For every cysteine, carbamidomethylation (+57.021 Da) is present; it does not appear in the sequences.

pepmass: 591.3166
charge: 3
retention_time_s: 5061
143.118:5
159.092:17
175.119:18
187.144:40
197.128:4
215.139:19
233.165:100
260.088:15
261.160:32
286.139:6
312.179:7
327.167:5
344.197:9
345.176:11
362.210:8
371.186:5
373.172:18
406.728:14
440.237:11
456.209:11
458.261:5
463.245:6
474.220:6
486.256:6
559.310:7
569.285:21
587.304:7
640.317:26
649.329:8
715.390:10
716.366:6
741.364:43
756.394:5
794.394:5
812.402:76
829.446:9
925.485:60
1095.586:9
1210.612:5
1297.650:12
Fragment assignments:
a2	233.165
y7	812.402
y8	925.485
y6	741.364
int. LT-CO	187.144
b2	261.160
y5	640.317
y4	569.285
int. LT	215.139
int. LSDG	373.172
y1	175.119
int. SDG	260.088
y12	1297.650
y3	440.237
b8-H2O	829.446
b3-H2O	344.197
y10	1095.586
b3	362.210
y12++	649.329
y2	312.179
int. DGI	286.139
y8++	463.245
b7-H2O	716.366
y7-H2O	794.394
y11	1210.612
y6++	371.186
y14++	756.394
int. LT-H2O	197.128
ID: FLTLSDGIIATAEQHR
Conf.: confident, 99%
Modifications: none
Chemical formula: C78H126N22O25
Precursor mass error: +0.9 ppm
Cleavages seen: 13 of 15
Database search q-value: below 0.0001
Species: Paracoccus denitrificans
Measured neutral mass: 1770.928 Da
Order not shown by the fragments: F1-L2, G7-I8

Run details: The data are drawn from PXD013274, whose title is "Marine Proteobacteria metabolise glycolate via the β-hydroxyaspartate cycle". Biological source: Paracoccus denitrificans PD1222. The sample: strain: PD1222; material: cells; time: mid-exponential phase; extract: SDS lysate, tryptic peptides (SP3). Proteolysis was carried out with trypsin. Acquired on Q Exactive.